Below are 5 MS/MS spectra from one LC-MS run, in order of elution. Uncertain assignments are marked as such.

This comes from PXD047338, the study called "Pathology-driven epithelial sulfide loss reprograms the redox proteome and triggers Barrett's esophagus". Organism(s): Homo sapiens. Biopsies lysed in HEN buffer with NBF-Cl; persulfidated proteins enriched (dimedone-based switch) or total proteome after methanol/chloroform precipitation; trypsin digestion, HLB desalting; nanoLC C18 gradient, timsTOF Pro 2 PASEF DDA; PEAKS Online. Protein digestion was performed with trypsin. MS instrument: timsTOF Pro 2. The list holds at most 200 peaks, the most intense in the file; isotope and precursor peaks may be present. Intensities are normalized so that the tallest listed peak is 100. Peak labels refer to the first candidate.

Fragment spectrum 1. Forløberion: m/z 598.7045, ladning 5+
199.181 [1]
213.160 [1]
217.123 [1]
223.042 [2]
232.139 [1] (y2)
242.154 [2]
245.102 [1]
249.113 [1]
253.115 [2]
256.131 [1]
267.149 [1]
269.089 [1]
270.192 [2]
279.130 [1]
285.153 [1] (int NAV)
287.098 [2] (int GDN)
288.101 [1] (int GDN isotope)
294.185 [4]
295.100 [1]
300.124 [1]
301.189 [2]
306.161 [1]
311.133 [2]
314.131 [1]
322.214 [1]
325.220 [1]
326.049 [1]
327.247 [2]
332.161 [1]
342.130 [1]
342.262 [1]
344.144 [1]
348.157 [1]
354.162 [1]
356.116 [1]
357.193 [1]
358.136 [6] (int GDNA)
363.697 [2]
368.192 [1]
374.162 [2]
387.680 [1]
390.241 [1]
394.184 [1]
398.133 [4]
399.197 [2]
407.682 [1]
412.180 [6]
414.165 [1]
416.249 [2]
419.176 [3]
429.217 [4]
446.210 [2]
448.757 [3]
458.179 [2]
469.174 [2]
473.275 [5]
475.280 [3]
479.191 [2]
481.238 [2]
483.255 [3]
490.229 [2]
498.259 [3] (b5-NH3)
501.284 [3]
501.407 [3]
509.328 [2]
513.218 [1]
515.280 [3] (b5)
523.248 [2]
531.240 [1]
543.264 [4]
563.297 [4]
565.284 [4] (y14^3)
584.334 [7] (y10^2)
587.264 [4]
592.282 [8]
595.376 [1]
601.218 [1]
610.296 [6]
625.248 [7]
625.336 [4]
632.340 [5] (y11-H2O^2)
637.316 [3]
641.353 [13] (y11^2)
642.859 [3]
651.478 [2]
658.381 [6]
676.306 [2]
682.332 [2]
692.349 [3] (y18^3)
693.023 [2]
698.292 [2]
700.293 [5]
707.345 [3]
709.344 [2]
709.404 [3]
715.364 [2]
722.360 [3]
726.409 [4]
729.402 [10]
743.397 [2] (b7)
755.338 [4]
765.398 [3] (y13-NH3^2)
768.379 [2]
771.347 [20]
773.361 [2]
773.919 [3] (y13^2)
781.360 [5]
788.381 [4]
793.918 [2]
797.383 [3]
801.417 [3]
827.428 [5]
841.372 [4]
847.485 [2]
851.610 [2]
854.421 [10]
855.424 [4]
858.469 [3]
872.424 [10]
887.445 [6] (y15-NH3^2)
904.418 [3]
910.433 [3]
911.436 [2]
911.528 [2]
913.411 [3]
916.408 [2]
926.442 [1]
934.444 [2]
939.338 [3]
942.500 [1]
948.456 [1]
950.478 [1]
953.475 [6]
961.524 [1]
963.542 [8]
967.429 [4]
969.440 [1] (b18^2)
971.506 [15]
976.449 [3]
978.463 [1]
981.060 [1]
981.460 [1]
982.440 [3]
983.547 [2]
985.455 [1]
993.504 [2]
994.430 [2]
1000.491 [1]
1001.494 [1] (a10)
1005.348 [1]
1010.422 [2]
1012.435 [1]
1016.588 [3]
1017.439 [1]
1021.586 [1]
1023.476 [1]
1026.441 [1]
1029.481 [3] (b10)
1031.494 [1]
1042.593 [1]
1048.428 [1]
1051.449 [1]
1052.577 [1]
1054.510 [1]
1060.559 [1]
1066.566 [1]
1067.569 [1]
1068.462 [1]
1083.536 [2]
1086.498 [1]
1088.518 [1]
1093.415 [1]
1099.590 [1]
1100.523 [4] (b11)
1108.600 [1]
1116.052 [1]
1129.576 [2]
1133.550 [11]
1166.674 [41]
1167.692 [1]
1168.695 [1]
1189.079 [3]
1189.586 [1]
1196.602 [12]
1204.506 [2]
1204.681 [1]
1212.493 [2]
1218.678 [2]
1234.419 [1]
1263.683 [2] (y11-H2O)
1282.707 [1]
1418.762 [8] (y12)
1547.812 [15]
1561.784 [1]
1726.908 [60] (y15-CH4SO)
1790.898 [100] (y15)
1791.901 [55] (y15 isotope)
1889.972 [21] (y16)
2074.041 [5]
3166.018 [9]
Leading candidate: SLLSNVEGDNAVPM[+15.9949]QHNN[+0.9840]RPTQPLKGR, 45%; alternatively SLLSNVEGDNAVPM[+15.9949]QHN[+0.9840]NRPTQPLKGR, 20%; alternatively SLLSNVEGDNAVPM[+15.9949]QHNNRPTQ[+0.9840]PLKGR, 10%
Same sequence; the site is what is uncertain.

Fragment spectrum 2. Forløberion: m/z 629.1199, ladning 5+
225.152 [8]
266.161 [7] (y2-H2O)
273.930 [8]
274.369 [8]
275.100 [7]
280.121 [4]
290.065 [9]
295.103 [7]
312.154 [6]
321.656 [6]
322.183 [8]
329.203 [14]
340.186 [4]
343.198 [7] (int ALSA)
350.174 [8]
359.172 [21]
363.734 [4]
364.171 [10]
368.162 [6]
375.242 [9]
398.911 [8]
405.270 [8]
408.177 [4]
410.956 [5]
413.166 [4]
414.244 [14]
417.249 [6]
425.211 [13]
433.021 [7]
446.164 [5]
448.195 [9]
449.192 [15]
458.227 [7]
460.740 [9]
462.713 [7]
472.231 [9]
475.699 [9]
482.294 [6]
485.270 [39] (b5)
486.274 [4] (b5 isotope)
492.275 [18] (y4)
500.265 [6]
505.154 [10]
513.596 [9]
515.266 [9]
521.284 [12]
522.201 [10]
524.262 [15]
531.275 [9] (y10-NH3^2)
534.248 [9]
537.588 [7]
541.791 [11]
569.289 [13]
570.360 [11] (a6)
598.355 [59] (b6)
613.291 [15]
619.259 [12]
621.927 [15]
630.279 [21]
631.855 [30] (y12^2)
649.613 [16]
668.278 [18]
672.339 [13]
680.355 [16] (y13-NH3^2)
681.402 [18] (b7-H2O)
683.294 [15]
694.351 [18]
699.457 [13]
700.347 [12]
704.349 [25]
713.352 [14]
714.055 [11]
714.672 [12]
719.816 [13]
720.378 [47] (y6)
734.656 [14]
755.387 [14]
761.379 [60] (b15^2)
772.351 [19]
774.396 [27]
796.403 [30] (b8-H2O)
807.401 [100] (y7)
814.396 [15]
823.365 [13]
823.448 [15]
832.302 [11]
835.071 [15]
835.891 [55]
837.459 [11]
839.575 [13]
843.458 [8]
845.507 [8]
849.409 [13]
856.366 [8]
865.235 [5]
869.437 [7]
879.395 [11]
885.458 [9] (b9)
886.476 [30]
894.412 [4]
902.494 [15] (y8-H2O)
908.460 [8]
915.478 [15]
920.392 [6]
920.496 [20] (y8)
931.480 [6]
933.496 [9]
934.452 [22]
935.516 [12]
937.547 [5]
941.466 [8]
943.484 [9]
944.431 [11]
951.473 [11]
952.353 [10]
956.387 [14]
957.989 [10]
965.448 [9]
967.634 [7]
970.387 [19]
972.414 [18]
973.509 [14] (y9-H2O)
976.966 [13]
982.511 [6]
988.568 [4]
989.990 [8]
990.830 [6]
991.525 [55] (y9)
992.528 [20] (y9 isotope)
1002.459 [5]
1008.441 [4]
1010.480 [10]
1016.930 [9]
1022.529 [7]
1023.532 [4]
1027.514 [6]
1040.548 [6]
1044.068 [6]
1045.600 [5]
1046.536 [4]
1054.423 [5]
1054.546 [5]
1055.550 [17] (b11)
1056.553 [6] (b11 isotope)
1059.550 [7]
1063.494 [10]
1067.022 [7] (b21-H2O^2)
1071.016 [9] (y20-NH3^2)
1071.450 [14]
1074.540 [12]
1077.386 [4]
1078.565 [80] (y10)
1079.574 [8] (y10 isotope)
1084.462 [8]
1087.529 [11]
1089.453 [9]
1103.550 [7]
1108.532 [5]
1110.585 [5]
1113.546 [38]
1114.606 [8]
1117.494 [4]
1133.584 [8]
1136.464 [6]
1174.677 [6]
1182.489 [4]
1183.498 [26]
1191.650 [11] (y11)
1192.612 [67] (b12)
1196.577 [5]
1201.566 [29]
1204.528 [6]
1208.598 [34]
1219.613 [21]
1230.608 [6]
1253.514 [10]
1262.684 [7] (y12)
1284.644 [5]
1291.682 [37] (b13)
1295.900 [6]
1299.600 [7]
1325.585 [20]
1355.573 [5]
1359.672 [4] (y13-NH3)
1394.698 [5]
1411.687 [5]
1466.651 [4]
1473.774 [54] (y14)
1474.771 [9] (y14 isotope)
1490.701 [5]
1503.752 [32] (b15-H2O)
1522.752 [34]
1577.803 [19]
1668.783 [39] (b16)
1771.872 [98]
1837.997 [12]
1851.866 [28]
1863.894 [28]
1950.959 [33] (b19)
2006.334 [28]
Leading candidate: KVADALTN[+0.9840]AVAHVDDM[+15.9949]PNALSALSDLHAHK, 75%

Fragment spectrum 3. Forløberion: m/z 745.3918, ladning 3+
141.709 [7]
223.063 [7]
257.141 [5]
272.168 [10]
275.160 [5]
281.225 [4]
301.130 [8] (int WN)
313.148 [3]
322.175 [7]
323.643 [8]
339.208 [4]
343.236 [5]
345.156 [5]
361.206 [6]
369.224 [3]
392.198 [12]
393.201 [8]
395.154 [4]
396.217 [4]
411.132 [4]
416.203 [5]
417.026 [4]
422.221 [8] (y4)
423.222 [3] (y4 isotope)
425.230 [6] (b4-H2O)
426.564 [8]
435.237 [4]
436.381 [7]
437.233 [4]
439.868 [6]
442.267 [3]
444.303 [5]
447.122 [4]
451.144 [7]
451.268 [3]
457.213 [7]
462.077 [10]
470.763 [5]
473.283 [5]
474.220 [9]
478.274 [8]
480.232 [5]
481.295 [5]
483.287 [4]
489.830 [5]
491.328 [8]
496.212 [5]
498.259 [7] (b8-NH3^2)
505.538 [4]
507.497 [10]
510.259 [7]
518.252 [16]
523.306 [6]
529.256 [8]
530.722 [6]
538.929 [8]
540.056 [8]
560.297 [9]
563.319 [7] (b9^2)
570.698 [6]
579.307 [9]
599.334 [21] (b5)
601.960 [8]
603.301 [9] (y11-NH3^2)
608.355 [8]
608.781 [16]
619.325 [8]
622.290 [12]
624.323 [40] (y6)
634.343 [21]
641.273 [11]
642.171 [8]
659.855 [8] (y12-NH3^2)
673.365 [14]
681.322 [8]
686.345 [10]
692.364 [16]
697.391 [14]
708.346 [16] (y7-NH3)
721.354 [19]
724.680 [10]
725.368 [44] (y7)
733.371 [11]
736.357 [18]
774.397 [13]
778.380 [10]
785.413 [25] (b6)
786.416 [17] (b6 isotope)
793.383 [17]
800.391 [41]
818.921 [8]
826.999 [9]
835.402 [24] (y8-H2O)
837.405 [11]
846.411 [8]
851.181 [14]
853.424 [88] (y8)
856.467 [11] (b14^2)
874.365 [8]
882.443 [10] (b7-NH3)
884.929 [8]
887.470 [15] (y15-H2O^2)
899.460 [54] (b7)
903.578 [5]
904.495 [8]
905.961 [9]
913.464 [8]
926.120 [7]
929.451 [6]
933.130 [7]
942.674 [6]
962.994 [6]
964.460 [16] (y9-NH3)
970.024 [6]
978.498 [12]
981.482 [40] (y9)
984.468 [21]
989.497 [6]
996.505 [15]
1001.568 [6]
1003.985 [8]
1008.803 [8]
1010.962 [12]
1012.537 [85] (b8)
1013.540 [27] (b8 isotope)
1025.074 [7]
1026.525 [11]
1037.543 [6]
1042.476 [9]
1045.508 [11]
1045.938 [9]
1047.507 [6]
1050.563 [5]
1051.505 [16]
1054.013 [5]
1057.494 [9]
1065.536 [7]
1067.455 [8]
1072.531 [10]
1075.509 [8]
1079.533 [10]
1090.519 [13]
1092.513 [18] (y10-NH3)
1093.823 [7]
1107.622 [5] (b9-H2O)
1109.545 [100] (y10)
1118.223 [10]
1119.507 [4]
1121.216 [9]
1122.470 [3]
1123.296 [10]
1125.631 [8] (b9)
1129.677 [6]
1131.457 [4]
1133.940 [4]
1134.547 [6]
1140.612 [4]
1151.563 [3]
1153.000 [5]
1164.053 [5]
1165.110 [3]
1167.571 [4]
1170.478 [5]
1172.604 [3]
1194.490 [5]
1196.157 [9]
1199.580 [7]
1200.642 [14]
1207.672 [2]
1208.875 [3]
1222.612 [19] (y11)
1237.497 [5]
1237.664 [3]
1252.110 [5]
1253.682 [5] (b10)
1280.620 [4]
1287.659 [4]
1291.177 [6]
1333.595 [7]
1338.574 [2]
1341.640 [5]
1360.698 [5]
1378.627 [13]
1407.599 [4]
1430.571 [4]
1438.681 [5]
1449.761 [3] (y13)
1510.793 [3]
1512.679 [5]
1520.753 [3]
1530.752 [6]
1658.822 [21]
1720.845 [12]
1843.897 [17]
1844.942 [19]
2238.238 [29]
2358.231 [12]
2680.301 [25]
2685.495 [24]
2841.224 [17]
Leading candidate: VLETK[+27.9949]WNLLQQQTTTTSSK, 65%; alternatively [+27.9949]-VLETKWNLLQQQTTTTSSK, 20%
Same sequence; the site is what is uncertain.
Source protein: Keratin, type II cytoskeletal 4 (KRT4, P19013)

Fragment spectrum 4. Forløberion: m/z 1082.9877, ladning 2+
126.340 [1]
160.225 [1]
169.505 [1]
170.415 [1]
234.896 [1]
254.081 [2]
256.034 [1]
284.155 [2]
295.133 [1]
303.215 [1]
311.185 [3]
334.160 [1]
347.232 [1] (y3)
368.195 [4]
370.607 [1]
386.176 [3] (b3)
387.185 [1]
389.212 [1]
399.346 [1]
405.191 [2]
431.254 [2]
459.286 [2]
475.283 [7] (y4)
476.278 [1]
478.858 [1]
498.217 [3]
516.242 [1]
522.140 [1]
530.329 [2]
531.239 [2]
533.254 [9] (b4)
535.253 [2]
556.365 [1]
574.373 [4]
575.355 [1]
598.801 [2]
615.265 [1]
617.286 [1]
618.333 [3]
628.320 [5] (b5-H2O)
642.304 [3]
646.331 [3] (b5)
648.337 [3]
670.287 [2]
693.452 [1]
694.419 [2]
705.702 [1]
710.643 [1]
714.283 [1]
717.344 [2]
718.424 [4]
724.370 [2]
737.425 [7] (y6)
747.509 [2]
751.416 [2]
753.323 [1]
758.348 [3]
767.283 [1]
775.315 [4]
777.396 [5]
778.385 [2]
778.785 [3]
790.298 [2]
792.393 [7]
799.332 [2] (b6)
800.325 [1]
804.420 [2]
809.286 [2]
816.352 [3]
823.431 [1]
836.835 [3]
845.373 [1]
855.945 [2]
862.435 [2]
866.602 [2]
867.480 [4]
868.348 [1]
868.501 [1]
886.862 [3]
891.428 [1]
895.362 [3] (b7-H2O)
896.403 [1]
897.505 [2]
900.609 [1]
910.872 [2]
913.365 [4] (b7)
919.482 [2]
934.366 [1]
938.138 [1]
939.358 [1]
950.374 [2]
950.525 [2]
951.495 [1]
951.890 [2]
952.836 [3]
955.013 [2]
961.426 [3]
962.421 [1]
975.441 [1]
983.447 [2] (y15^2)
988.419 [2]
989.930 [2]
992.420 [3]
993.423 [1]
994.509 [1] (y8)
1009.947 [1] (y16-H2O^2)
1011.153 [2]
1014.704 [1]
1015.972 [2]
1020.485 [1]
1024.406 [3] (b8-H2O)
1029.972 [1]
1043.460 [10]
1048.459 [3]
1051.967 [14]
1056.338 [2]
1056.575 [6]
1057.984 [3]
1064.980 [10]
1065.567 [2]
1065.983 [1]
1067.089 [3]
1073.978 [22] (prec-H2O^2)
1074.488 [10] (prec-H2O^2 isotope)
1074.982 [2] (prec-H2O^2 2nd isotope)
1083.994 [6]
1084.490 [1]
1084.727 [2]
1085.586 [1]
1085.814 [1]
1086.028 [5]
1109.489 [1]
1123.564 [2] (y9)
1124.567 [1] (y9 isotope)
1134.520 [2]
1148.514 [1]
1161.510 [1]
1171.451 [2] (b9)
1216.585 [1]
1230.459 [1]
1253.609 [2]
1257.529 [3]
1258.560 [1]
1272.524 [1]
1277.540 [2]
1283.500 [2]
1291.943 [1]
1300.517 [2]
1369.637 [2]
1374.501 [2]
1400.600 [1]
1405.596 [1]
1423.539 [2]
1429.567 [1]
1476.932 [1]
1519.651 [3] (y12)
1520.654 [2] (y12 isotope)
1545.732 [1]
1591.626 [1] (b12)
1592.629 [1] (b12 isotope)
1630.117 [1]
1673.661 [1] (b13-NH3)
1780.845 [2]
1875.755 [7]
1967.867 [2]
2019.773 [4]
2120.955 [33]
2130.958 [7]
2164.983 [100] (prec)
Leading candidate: QAWFIENEEQEYVQTVK and an aluminium ion in place of three protons (+23.958 Da), position not fixed by the fragments, 90%
Source protein: Annexin A1 (ANXA1, P04083)

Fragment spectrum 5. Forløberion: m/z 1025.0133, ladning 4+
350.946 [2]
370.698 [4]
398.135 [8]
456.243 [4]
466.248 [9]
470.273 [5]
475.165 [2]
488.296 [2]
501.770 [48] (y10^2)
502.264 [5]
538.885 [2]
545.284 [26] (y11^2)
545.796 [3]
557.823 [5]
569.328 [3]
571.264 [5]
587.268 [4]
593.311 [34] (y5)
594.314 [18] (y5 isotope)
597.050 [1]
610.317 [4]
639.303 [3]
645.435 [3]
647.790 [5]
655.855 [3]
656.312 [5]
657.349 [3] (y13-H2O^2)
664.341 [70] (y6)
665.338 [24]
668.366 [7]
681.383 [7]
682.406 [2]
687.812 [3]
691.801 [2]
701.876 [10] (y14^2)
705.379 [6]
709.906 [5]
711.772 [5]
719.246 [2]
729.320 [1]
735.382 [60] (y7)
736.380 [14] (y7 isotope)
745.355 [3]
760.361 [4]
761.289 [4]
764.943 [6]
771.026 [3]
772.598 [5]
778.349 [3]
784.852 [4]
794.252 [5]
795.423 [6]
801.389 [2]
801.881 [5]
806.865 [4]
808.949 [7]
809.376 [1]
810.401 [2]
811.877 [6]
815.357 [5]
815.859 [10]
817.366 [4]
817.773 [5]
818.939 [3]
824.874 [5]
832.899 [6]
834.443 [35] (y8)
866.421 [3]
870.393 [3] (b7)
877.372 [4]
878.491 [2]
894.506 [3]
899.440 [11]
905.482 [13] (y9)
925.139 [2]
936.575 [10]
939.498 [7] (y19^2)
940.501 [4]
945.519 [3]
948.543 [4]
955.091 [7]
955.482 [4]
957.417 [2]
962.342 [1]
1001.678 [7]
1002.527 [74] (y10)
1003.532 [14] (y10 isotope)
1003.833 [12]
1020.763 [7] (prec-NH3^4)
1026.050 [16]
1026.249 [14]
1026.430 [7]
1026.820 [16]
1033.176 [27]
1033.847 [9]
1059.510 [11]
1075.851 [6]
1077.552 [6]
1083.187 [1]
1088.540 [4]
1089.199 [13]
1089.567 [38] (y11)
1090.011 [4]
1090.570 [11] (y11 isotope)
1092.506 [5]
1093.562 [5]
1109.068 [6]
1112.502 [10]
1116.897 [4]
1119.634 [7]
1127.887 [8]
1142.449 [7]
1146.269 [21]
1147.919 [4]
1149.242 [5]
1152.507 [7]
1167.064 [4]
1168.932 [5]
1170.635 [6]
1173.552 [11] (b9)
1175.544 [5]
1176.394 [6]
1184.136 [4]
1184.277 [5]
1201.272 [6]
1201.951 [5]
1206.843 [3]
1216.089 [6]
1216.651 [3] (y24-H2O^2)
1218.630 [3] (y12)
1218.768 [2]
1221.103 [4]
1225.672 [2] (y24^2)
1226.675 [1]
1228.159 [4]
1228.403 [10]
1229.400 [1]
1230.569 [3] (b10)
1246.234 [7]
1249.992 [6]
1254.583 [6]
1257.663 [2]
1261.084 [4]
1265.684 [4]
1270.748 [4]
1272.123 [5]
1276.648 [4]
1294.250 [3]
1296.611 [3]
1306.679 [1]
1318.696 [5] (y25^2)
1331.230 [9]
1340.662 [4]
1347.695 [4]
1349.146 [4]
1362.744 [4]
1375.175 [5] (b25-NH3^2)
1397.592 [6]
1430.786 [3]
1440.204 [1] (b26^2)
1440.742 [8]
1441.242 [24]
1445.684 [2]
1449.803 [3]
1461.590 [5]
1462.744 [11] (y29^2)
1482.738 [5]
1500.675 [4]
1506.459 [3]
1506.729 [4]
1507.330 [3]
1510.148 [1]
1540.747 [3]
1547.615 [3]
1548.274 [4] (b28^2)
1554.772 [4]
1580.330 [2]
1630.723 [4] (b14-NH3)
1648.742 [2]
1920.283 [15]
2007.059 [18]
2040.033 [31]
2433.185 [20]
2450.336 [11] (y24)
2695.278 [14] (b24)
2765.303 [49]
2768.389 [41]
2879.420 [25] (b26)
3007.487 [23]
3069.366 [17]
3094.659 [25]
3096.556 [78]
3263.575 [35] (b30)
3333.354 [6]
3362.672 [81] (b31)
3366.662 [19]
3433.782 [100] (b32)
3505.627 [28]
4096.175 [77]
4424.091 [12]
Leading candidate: LPEEWSQW[+3.9949]LGGSSWPGYVRPLPPAAIESPAVAAPAYSR, 20%; alternatively LPEEW[+3.9949]SQWLGGSSWPGYVRPLPPAAIESPAVAAPAYSR, 20%
Same sequence; the site is what is uncertain.